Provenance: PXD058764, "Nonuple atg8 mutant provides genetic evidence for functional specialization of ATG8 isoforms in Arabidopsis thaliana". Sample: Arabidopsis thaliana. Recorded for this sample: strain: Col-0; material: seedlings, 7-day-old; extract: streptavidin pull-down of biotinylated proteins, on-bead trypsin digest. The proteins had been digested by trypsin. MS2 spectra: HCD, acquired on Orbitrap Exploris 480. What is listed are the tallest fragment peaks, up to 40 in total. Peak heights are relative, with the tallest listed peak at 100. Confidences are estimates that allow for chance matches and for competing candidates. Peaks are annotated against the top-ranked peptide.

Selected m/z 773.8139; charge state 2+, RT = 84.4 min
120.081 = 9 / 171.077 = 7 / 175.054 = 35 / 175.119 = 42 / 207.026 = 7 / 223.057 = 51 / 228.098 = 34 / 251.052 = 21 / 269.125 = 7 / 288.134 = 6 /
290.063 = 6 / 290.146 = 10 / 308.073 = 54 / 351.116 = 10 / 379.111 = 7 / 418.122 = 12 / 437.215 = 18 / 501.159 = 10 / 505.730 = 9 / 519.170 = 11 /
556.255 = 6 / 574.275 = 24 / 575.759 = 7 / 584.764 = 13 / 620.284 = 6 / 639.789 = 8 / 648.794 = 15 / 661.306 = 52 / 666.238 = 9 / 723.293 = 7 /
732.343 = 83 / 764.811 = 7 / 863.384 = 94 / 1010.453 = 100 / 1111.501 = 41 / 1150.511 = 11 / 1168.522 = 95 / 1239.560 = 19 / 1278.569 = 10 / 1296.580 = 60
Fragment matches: y1 = 175.119 | y2 = 290.146 | y3 = 437.215 | y4 = 574.275 | y5 = 661.306 | y6 = 732.343 | y7 = 863.384 | y8 = 1010.453 | y8²⁺ = 505.730 | y9 = 1111.501 | y9²⁺ = 556.255 | y10 = 1168.522 | y10²⁺ = 584.764 | y11 = 1239.560 | y11²⁺ = 620.284 | y12 = 1296.580 | y12²⁺ = 648.794 | y13²⁺ = 723.293 | b2 = 251.052 | b3 = 308.073 | b4 = 379.111 | y10-H2O = 1150.511 | y10-H2O²⁺ = 575.759 | y12-H2O = 1278.569 | y12-H2O²⁺ = 639.789 | b3-H2O = 290.063 | b5-H2O = 418.122 | b6-H2O = 519.170 | b7-H2O = 666.238 | a2 = 223.057 | a4 = 351.116 | parent-H2O²⁺ = 764.811 | int(C[Methylthio]G) = 207.026 | imm(F) = 120.081
First choice: TC[Methylthio]GAGTFMASHFDR, probability 99%
Calculated monoisotopic mass: 1545.6163 Da
Precursor mass error: -2.0 ppm
Explained intensity: 90%
Bonds covered: 13 of 13
Neutral mass: 1545.613 Da
Specificity: one end was not made by the enzyme
Order not shown by the fragments: none